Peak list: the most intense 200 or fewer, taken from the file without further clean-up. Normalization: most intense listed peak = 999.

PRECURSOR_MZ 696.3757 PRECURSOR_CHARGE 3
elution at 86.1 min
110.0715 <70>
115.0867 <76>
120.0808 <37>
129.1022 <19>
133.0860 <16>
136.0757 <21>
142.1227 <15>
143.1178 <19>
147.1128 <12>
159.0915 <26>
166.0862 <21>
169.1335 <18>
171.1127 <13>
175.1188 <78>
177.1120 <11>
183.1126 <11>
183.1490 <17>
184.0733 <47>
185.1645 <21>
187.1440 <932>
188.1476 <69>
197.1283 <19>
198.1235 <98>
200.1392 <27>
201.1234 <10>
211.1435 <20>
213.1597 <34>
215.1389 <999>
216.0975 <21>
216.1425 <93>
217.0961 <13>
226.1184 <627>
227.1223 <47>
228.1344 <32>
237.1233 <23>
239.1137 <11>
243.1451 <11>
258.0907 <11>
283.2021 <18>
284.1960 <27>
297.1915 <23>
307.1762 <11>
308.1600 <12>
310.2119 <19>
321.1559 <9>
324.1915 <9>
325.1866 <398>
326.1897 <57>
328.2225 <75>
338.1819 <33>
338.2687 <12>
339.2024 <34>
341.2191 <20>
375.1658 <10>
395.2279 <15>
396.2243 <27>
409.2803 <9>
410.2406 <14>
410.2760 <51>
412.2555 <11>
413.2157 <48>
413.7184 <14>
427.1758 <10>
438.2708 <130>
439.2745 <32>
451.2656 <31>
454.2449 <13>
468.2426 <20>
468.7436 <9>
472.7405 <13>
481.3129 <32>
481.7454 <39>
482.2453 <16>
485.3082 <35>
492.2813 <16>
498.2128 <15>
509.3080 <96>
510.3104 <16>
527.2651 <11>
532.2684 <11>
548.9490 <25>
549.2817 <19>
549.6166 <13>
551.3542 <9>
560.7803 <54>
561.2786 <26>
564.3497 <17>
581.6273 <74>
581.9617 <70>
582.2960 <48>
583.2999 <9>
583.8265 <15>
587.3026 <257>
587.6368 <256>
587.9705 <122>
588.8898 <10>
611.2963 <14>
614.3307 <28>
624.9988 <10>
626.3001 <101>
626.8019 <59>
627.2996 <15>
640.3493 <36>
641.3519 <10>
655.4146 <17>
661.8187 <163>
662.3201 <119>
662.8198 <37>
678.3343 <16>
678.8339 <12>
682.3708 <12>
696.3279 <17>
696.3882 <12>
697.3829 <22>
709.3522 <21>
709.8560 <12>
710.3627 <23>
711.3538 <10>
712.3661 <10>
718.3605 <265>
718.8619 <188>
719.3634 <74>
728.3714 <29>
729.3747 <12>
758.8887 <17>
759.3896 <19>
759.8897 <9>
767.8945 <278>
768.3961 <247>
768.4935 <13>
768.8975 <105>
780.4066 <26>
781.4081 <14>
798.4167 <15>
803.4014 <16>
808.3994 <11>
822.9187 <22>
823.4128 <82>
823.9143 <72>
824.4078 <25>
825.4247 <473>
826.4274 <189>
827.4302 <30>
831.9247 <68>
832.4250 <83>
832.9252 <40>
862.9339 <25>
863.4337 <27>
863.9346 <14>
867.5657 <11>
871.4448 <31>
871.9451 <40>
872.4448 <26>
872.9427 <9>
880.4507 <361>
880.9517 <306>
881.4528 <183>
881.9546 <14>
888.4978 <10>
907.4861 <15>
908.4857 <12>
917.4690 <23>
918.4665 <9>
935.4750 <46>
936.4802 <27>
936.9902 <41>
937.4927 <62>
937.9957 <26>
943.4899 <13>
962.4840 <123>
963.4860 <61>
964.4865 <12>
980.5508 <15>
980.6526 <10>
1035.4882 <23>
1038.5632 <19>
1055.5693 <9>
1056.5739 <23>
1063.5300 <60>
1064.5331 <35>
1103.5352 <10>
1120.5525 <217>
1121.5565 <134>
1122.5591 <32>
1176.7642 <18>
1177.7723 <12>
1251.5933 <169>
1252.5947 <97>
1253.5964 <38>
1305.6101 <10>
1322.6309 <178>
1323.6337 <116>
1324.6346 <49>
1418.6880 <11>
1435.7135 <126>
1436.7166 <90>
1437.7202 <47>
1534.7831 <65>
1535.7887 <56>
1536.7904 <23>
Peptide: TIIPQVLAMGTHPNYLYR
Est. probability: 99%
Alternative assignments: none
Calculated mass: 2086.1034 Da; Explained intensity: 86%; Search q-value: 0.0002; Species: Phaffia rhodozyma; Measured neutral mass: 2086.105 Da; Order taken from the database: T1-I2
Peaks accounted for:
| m/z | ion |
|---|---|
| 175.12 | y1+ |
| 338.18 | y2+ |
| 451.27 | y3+ |
| 614.33 | y4+ |
| 728.37 | y5+ |
| 825.42 | y6+ |
| 413.22 | y6++ |
| 962.48 | y7+ |
| 481.75 | y7++ |
| 1063.53 | y8+ |
| 532.27 | y8++ |
| 1120.55 | y9+ |
| 560.78 | y9++ |
| 1251.59 | y10+ |
| 626.30 | y10++ |
| 1322.63 | y11+ |
| 661.82 | y11++ |
| 1435.71 | y12+ |
| 718.36 | y12++ |
| 1534.78 | y13+ |
| 767.89 | y13++ |
| 831.92 | y14++ |
| 880.45 | y15++ |
| 587.30 | y15+++ |
| 936.99 | y16++ |
| 625.00 | y16+++ |
| 215.14 | b2+ |
| 328.22 | b3+ |
| 321.16 | y2-NH3+ |
| 808.40 | y6-NH3+ |
| 1103.54 | y9-NH3+ |
| 1305.61 | y11-NH3+ |
| 1418.69 | y12-NH3+ |
| 709.35 | y12-H2O++ |
| 758.89 | y13-H2O++ |
| 822.92 | y14-H2O++ |
| 823.41 | y14-NH3++ |
| 871.44 | y15-H2O++ |
| 871.95 | y15-NH3++ |
| 197.13 | b2-H2O+ |
| 310.21 | b3-H2O+ |
| 187.14 | a2+ |
| 183.15 | int IP-CO |
| 185.16 | int VL-CO |
| 198.12 | int PQ-CO |
| 200.14 | int QV-CO |
| 211.14 | int IP |
| 213.16 | int VL |
| 226.12 | int PQ |
| 228.13 | int QV |
| 239.11 | int TH |
| 284.20 | int VLA |
| 325.19 | int PQV |
| 339.20 | int IPQ |
| 341.22 | int QVL |
| 375.17 | int PNY |
| 412.26 | int QVLA |
| 427.18 | int MGTH |
| 438.27 | int IPQV |
| 509.31 | int PQVLA |
| 640.35 | int PQVLAM |
| 110.07 | imm. H |
| 136.08 | imm. Y |
| 188.15 | a2+ isotope |
| 216.14 | b2+ isotope |
| 227.12 | int PQ isotope |
| 326.19 | int PQV isotope |
| 413.72 | y6++ isotope |
| 439.27 | int IPQV isotope |
| 482.25 | y7++ isotope |
| 510.31 | int PQVLA isotope |
| 561.28 | y9++ isotope |
| 587.64 | y15+++ isotope |
| 587.97 | y15+++ 2nd isotope |
| 626.80 | y10++ isotope |
| 627.30 | y10++ 2nd isotope |
| 641.35 | int PQVLAM isotope |
| 662.32 | y11++ isotope |
| 662.82 | y11++ 2nd isotope |
| 709.86 | y12-H2O++ isotope |
| 718.86 | y12++ isotope |
| 719.36 | y12++ 2nd isotope |
| 729.37 | y5+ isotope |
| 759.39 | y13-H2O++ isotope |
| 759.89 | y13-H2O++ 2nd isotope |
| 768.40 | y13++ isotope |
| 768.90 | y13++ 2nd isotope |
| 823.91 | y14-NH3++ isotope |
| 826.43 | y6+ isotope |
| 827.43 | y6+ 2nd isotope |
| 832.43 | y14++ isotope |
| 832.93 | y14++ 2nd isotope |
| 872.44 | y15-NH3++ isotope |
| 872.94 | y15-NH3++ 2nd isotope |
| 880.95 | y15++ isotope |
| 881.45 | y15++ 2nd isotope |
| 881.95 | y15++ 3rd isotope |
| 937.49 | y16++ isotope |
| 938.00 | y16++ 2nd isotope |
| 963.49 | y7+ isotope |
| 964.49 | y7+ 2nd isotope |
| 1064.53 | y8+ isotope |
| 1121.56 | y9+ isotope |
| 1122.56 | y9+ 2nd isotope |
| 1252.59 | y10+ isotope |
| 1253.60 | y10+ 2nd isotope |
| 1323.63 | y11+ isotope |
| 1324.63 | y11+ 2nd isotope |
| 1436.72 | y12+ isotope |
| 1437.72 | y12+ 2nd isotope |
| 1535.79 | y13+ isotope |
| 1536.79 | y13+ 2nd isotope |
Another precursor seems to contribute: SQPVLVLGIPIQK, charge 2, m/z 696.44; its peaks: y1+ 147.11, b2+ 216.10, y4+ 485.31, y6+ 655.41, y7+ 768.49, y8+ 867.57, y9+ 980.65, y11+ 1176.76

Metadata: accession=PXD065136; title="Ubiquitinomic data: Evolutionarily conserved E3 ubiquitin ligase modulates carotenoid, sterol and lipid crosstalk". Material from Phaffia rhodozyma was analysed. Enzyme used for proteolysis: trypsin. These are HCD spectra acquired on Q Exactive HF-X.